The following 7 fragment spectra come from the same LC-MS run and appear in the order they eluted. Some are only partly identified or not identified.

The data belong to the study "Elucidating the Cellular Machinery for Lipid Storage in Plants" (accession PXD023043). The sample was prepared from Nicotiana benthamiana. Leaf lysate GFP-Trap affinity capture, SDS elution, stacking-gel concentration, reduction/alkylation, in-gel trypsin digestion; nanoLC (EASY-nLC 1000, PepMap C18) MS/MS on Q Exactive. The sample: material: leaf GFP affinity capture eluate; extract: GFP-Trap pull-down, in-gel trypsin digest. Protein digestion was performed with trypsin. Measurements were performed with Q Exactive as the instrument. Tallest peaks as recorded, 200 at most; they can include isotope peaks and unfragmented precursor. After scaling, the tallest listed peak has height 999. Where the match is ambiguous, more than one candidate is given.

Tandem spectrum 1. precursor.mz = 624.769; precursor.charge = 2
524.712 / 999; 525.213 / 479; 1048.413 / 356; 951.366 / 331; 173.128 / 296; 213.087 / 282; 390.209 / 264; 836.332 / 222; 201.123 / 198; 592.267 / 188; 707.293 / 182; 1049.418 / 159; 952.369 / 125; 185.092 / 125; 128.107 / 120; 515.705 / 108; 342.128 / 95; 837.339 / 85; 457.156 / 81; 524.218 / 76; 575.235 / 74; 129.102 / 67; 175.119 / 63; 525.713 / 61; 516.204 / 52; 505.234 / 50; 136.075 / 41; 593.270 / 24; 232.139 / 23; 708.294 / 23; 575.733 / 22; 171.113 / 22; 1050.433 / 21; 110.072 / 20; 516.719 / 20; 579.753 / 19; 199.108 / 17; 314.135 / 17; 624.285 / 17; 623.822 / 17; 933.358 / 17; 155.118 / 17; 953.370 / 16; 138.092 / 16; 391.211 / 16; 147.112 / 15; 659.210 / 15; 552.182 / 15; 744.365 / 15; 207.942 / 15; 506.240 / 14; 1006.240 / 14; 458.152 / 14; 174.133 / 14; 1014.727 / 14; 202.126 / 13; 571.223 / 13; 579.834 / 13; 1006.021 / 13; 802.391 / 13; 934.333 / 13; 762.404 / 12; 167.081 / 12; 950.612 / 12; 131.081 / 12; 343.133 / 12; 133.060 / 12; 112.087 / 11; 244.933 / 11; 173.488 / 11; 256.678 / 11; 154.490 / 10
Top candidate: unidentified

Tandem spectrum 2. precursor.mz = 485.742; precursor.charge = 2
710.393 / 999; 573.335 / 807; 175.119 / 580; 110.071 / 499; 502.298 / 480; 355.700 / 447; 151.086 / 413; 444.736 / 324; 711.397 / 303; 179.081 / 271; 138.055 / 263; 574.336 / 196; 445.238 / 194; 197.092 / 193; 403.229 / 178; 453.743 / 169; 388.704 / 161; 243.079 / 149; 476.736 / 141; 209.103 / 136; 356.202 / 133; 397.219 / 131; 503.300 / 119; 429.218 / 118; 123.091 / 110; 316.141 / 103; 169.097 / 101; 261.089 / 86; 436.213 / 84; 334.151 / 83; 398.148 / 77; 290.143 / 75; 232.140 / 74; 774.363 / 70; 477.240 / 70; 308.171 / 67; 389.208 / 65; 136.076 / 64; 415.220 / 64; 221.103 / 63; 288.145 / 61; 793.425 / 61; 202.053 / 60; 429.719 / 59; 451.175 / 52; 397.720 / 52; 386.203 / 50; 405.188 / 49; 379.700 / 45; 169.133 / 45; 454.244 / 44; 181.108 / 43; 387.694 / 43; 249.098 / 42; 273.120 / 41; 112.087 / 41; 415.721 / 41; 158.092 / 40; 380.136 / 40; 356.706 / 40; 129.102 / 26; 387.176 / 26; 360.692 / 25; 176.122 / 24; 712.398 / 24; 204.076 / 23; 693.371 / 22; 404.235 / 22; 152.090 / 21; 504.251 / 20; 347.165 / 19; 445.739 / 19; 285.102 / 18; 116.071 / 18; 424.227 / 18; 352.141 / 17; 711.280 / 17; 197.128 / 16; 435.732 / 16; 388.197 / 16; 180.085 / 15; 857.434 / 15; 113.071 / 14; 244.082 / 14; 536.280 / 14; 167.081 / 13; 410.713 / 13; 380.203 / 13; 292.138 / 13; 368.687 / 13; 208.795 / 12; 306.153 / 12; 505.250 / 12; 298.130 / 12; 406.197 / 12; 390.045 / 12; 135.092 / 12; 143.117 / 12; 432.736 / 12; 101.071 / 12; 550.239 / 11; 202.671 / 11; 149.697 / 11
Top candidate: no confident match

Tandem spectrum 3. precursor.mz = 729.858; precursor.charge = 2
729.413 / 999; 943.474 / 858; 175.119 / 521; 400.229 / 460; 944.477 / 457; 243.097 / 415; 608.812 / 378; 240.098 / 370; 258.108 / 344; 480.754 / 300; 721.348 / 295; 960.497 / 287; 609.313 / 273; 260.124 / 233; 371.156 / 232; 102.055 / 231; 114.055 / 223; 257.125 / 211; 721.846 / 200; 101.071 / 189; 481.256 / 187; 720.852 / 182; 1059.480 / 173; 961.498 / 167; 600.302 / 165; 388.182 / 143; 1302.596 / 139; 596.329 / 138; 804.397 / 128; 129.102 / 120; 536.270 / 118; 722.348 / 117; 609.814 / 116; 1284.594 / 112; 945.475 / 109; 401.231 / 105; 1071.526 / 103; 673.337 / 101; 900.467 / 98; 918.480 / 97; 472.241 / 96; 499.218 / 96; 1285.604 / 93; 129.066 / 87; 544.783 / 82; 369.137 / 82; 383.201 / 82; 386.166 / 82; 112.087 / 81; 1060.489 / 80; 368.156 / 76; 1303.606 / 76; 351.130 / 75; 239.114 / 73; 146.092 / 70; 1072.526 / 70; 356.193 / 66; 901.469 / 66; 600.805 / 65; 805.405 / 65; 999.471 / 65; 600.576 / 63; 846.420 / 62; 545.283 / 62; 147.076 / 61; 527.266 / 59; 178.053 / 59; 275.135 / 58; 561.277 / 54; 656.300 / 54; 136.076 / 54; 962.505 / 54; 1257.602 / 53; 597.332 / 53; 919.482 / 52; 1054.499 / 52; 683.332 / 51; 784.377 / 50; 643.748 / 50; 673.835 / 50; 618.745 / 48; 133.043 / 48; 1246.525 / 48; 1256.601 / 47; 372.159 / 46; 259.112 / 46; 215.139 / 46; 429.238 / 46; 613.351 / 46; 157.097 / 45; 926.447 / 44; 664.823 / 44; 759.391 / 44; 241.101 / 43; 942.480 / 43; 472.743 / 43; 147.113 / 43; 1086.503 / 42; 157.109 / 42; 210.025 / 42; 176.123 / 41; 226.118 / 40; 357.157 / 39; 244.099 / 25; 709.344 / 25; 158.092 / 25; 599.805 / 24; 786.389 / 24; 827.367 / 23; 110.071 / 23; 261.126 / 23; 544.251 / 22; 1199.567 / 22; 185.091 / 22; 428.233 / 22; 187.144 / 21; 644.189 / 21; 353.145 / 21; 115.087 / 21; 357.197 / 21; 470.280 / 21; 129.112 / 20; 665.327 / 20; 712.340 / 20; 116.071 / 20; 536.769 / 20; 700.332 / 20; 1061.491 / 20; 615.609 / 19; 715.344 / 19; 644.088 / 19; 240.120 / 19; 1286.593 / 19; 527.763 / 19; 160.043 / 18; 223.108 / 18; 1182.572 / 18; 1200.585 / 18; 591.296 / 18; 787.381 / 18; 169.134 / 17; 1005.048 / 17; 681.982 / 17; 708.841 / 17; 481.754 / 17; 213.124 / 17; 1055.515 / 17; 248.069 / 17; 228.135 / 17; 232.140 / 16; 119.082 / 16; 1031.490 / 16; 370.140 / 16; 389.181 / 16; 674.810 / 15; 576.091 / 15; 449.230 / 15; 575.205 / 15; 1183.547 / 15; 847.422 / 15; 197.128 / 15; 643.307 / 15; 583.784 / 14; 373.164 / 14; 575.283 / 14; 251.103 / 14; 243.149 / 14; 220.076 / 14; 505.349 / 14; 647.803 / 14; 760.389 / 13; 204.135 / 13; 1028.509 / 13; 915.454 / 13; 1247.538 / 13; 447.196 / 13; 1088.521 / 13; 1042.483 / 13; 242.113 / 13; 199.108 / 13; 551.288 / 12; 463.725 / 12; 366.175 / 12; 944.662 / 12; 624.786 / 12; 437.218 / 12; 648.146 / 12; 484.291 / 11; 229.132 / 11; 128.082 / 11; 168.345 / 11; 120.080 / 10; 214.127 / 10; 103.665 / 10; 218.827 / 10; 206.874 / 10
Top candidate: no reliable match

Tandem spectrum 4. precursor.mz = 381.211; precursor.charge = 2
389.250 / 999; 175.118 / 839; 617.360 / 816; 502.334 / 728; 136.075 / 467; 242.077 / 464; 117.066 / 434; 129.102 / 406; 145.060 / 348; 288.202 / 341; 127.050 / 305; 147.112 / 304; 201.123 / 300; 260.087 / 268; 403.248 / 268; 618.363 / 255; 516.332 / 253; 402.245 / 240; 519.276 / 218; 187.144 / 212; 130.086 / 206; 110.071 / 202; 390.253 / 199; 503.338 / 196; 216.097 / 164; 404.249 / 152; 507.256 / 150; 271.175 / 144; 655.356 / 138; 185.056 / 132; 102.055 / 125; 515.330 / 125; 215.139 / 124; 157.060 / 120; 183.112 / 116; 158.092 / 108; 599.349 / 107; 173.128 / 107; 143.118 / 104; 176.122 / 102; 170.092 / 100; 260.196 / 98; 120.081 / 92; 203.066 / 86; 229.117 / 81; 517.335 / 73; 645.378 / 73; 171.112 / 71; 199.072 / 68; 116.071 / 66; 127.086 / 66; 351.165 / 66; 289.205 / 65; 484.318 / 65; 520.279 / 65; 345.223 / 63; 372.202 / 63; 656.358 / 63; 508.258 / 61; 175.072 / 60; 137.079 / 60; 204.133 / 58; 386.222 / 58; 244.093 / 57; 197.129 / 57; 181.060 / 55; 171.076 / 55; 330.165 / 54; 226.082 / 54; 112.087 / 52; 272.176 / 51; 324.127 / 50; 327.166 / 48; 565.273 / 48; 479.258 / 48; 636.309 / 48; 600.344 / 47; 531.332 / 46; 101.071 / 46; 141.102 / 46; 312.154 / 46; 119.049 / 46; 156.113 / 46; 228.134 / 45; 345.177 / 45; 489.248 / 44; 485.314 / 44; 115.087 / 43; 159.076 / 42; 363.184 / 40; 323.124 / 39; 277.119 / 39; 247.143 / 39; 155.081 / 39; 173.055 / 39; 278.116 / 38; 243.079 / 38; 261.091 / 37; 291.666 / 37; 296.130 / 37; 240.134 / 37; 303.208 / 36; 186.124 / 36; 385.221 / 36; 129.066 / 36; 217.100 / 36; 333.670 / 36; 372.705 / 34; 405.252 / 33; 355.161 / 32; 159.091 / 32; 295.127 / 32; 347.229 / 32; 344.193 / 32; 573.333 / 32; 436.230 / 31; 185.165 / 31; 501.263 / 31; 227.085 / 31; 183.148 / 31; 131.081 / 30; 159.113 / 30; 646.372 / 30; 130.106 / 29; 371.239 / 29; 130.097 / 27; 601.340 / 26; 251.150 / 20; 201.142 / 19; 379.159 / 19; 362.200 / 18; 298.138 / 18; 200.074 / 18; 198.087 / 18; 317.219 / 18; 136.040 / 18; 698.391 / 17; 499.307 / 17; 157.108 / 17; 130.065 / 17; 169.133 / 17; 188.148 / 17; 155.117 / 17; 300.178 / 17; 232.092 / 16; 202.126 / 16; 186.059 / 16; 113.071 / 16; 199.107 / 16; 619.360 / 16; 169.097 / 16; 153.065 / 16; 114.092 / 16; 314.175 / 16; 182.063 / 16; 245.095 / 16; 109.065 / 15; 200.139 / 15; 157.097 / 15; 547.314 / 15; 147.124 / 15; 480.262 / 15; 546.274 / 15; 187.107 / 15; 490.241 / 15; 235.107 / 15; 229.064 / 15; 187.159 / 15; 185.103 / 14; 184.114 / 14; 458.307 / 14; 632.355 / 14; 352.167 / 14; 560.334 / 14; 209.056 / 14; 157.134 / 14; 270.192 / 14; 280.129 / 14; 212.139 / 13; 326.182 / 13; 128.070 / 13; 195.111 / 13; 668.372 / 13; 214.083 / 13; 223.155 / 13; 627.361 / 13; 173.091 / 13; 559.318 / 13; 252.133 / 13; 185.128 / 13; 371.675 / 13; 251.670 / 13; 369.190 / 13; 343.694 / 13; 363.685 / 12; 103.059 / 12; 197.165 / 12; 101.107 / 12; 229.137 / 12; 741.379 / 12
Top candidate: GSDLTIR
Assignment confidence: good
Fragment assignments: imm. R-17 (112.087); a2 (117.066); b2-18 (127.050); b2 (145.060); y1-18 (157.108); y1-17 (158.092); int(SD-28) (175.072); y1 (175.118); y1 M+1 (176.122); int(SD-18) (185.056); int(LT-28) (187.144); int(LT-28) M+1 (188.148); int(LT-18) (197.129); int(DL-28) (201.123); int(DL-28) M+1 (202.126); int(SD) (203.066); int(LT) (215.139); int(DL) (229.117); a3 (232.092); b3-18 (242.077); b3-18 M+1 (243.079); y4(2+) (251.670); b3 (260.087); b3 M+1 (261.091); y2-18 (270.192); y2-17 (271.175); y2-17 M+1 (272.176); y2 (288.202); y2 M+1 (289.205); y5-18(2+) (300.178); int(DLT-18) (312.154); int(DLT) (330.165); y6-18(2+) (343.694); b4-18 (355.161); y3-18 (371.239); precursor-18(2+) (372.202); precursor-18(2+) M+1 (372.705); y3 (389.250); y3 M+1 (390.253); y4-18 (484.318); y4 (502.334); y4 M+1 (503.338); y5-18 (599.349); y5 (617.360); y5 M+1 (618.363)

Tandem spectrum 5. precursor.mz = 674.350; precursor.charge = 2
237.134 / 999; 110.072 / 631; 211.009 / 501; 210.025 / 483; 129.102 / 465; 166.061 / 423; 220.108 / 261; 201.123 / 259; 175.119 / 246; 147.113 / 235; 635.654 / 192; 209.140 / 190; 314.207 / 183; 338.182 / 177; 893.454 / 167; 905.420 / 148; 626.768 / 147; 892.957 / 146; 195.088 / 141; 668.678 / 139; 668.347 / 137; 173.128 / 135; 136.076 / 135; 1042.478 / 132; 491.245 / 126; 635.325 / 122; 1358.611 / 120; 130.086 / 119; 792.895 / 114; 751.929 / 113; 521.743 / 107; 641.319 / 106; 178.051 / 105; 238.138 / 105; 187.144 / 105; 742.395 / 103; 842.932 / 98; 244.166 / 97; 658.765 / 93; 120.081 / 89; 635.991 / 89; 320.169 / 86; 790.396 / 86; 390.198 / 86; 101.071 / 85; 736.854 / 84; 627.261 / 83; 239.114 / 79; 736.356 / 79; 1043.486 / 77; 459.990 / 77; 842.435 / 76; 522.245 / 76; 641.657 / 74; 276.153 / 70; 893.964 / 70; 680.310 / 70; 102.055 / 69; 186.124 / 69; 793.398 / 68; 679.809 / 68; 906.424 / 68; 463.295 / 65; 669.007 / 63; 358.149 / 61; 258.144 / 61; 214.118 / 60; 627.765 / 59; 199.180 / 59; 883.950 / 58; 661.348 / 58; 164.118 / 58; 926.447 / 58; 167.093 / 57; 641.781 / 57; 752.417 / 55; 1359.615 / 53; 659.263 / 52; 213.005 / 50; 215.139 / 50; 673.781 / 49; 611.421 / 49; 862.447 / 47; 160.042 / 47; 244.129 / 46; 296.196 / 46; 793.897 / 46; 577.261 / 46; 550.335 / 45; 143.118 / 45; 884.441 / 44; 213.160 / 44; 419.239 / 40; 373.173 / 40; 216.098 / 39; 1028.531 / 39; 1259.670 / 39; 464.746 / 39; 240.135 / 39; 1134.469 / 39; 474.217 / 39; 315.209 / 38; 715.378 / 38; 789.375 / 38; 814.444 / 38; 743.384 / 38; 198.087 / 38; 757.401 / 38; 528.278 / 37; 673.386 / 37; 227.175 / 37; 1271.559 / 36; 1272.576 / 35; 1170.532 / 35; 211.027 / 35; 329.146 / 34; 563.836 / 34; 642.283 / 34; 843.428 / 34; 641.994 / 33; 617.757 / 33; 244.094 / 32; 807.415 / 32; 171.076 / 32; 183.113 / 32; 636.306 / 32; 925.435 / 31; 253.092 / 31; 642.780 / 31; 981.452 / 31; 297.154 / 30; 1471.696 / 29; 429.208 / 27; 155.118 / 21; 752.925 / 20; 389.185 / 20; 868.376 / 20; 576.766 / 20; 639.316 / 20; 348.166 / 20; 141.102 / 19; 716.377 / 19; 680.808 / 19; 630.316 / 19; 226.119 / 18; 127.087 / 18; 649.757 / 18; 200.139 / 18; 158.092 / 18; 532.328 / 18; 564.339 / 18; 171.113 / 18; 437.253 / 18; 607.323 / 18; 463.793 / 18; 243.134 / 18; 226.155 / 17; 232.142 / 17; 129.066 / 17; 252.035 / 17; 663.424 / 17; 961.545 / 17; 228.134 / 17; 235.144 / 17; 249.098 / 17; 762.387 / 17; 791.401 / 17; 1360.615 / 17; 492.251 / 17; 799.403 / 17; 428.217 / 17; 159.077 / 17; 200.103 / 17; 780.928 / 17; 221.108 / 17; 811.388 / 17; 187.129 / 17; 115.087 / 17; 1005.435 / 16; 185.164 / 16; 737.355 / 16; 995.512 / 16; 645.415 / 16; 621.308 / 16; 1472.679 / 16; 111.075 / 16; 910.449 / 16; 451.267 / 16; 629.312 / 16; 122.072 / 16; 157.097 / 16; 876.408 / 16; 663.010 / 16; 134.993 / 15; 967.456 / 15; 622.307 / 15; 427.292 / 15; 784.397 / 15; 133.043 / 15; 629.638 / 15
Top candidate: no peptide assigned

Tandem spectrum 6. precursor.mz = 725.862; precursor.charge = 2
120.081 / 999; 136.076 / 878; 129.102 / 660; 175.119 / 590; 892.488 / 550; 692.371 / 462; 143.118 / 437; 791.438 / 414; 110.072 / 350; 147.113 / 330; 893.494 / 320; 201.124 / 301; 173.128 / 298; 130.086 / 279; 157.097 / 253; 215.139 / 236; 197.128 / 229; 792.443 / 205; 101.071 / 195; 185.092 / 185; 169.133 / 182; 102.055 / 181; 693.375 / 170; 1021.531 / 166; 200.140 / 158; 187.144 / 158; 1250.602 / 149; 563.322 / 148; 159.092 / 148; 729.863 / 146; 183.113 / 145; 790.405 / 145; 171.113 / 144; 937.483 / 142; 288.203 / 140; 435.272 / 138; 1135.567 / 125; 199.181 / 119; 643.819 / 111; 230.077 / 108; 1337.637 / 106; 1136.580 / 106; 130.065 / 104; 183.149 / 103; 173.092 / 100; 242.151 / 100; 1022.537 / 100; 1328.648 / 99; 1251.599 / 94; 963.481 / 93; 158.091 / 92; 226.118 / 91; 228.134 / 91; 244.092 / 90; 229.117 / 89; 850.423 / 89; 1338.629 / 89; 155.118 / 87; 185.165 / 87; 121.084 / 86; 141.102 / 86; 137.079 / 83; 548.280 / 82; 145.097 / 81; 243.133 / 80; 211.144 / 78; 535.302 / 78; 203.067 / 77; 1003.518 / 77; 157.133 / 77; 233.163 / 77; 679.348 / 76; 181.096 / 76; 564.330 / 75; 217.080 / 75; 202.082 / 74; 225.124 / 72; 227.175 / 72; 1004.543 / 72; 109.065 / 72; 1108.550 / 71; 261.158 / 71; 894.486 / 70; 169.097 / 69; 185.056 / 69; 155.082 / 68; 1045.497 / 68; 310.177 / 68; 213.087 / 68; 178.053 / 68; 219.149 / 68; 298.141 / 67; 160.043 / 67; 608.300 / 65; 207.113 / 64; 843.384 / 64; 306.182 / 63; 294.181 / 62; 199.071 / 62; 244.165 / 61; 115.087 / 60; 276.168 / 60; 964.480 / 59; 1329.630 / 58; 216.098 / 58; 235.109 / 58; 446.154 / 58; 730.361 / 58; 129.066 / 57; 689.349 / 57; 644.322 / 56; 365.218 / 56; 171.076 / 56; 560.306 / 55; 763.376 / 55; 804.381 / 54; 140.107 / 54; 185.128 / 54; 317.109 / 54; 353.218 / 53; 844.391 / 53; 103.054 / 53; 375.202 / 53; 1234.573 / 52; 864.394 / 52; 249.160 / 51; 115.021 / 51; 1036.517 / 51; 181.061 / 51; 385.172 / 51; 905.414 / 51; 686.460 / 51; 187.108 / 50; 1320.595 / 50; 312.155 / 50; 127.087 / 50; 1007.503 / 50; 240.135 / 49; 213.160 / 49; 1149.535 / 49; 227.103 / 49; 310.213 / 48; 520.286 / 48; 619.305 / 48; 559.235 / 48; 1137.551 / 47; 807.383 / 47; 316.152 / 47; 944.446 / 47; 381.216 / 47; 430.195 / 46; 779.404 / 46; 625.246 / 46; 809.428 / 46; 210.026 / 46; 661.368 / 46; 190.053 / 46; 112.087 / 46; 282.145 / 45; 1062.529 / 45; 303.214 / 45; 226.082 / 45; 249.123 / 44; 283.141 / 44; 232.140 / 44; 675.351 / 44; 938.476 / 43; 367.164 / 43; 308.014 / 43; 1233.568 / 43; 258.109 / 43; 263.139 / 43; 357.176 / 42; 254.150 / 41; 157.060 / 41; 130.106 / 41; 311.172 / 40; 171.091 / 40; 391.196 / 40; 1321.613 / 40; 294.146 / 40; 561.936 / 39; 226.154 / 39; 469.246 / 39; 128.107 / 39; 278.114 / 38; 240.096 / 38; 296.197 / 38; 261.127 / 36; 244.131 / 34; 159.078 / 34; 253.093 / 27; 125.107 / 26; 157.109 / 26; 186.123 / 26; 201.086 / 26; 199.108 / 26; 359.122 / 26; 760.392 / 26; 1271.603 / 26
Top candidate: LSDNETVEQFLR
Assignment confidence: firm
Fragment assignments: imm. Q (101.071); imm. E (102.055); imm. R-17 (112.087); imm. F (120.081); imm. F M+1 (121.084); y1-18 (157.109); y1-17 (158.091); a2 (173.128); y1 (175.119); b2-18 (183.113); b2 (201.124); y2 (288.203); b3-18 (298.141); b3 (316.152); int(SDN) (317.109); int(VEQ) (357.176); int(DNE) (359.122); b4 (430.195); y3 (435.272); int(SDNE) (446.154); b5 (559.235); y4 (563.322); y4 M+1 (564.330); y5-17 (675.351); y5 (692.371); y5 M+1 (693.375); y6 (791.438); y6 M+1 (792.443); y7 (892.488); y7 M+1 (893.494); y8-18 (1003.518); y8 (1021.531); y8 M+1 (1022.537); y9 (1135.567); y9 M+1 (1136.580); y10-17 (1233.568); y10-17 M+1 (1234.573); y10 (1250.602); y10 M+1 (1251.599); y11-17 (1320.595); y11 (1337.637); y11 M+1 (1338.629)

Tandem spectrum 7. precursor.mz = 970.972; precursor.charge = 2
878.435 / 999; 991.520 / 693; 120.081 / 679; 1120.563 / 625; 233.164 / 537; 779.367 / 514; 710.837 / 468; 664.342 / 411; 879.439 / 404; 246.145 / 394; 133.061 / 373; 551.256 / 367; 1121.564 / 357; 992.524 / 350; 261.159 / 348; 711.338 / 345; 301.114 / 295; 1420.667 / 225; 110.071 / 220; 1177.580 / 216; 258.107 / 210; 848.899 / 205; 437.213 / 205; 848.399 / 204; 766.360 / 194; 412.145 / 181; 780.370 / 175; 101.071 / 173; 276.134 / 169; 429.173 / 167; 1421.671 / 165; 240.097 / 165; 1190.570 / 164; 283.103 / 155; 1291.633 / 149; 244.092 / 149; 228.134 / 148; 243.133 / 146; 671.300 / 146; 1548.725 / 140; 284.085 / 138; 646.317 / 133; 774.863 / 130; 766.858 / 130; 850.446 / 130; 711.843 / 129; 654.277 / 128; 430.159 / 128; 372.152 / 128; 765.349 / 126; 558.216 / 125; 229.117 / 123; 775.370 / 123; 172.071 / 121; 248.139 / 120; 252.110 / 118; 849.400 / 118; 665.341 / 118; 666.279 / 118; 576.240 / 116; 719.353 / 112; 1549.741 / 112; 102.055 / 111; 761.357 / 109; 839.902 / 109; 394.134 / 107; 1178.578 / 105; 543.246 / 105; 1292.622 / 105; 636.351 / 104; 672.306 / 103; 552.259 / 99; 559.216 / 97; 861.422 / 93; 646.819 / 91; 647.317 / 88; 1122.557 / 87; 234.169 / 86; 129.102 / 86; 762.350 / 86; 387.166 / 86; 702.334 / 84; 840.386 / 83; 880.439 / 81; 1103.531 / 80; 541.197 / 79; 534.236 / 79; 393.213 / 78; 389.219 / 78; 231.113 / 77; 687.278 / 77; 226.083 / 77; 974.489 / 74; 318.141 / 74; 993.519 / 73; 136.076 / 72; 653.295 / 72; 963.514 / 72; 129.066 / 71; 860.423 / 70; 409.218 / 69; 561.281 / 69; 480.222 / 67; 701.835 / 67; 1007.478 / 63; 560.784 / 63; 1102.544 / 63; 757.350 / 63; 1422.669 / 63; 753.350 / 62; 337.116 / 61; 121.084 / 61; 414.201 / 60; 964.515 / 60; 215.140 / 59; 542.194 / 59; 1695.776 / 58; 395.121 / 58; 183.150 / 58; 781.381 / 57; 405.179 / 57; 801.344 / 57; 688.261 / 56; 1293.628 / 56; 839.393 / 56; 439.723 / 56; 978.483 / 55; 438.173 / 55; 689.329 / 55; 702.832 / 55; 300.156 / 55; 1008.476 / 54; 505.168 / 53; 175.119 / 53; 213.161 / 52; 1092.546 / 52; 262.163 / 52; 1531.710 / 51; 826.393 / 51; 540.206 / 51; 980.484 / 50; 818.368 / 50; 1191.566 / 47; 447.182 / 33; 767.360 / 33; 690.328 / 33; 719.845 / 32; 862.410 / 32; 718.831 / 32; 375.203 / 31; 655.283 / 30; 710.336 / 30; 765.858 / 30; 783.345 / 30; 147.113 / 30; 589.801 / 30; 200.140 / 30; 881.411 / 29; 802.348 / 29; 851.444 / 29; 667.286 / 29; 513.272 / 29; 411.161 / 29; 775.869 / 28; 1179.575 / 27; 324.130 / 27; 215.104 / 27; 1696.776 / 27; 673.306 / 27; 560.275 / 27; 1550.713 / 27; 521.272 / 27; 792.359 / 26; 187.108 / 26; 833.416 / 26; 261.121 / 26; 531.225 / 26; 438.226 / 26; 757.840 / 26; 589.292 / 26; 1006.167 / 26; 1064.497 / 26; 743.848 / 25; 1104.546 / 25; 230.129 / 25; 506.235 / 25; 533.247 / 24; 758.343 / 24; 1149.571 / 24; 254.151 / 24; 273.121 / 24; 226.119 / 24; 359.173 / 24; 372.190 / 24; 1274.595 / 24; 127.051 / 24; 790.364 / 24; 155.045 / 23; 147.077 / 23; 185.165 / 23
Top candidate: no peptide assigned